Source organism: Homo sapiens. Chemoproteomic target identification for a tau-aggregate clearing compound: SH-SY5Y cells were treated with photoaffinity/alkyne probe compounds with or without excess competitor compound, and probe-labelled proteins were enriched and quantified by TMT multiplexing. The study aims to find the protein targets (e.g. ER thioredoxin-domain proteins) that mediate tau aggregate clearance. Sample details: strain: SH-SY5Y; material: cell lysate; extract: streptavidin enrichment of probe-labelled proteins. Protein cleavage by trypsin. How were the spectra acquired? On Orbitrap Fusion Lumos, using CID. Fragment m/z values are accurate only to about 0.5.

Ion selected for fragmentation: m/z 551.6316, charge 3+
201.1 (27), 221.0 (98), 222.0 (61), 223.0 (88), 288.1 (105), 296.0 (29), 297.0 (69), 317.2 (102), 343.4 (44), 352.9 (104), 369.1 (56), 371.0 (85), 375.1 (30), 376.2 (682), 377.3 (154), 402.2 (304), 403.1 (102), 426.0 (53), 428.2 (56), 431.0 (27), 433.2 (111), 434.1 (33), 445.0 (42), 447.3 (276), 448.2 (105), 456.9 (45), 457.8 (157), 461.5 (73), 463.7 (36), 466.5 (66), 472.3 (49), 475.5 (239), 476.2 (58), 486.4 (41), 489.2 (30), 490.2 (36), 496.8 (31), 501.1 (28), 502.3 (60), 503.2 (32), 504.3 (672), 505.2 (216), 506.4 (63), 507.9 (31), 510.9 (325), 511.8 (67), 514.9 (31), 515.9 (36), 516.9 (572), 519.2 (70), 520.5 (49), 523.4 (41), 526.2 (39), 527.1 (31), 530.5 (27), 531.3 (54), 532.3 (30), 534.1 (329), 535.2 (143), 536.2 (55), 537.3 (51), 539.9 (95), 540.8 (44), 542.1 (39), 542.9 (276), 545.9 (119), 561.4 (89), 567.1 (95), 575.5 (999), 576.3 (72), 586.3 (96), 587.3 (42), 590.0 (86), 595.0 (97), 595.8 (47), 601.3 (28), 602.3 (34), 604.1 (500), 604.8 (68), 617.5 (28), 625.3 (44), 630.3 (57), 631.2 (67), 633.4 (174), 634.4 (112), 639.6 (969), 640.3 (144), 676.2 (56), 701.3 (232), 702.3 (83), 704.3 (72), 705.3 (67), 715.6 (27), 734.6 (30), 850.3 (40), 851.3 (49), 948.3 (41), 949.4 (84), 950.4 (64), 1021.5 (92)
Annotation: 376.2 -> y1; 447.3 -> y2; 504.3 -> y3; 633.4 -> y4; 317.2 -> y4(2+); 704.3 -> y5; 352.9 -> y5(2+); 402.2 -> y6(2+); 850.3 -> b8; 949.4 -> b9; 475.5 -> b9(2+); 510.9 -> b10(2+); 575.5 -> b11(2+); 604.1 -> b12(2+); 639.6 -> b13(2+); 542.9 -> y9-H2O(2+); 595.0 -> b12-H2O(2+); 545.9 -> prec-H2O(3+); 377.3 -> y1 13C; 448.2 -> y2 13C; 505.2 -> y3 13C; 950.4 -> b9 13C
Likeliest peptide: VHAENGELVAEGAK(+229.16) - 99%
PTMs: a TMT 6/10/11-plex tag on K14
Molecular formula: C68[13C]4H118N19[15N]O24
Monoisotopic mass: 1651.8732 Da
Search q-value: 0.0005
Protein match: Dihydropyrimidinase-related protein 5 (DPYSL5, Q9BPU6)
Location: 190-203
Protein's organism: Homo sapiens